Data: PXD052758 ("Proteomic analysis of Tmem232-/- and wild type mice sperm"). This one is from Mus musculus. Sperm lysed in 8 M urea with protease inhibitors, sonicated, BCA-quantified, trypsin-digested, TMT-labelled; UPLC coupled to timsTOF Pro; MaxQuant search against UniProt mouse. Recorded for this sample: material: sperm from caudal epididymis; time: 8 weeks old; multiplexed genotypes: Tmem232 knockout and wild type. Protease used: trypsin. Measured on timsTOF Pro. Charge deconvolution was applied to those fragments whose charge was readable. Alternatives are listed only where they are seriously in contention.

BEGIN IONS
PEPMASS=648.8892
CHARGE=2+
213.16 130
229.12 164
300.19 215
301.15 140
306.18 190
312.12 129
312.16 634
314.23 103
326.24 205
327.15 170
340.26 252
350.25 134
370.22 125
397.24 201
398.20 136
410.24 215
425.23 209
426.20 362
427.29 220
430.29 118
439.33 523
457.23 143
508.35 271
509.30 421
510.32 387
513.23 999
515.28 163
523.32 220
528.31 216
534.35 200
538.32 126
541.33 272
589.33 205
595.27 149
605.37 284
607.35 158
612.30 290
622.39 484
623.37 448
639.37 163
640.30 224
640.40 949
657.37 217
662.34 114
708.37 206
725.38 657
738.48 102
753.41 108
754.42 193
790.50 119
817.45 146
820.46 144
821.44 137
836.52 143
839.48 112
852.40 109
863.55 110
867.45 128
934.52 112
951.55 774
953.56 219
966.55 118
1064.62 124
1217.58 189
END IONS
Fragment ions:
ion	m/z
b6	640.40
b9	951.55
int(PVD)	312.16
b4	439.33
b6-H2O	622.39
b6-NH3	623.37
int(NPVD)	426.20
b5-H2O	508.35
b3	340.26
y6	657.37
int(IVS)	300.19
int(LIV)	326.24
y6-H2O	639.37
b8	836.52
int(VSN)	301.15
int(PVDIL)	538.32
b10	1064.62
b9-NH3	934.52
y7-H2O	753.41
Rank 1: LLIVSNPVDILT
Probability correct: 0.99
Chemical formula: C60H105N13O18 | Error: -4.8 ppm | Bond coverage: 6 of 11 | Protein match: L-lactate dehydrogenase A chain (Ldha, P06151) | Location: 133-144 | Species: Mus musculus | Termini: one end was not made by the enzyme | Residues whose order the peaks leave open: S5-N6, P7-V8, L11-T12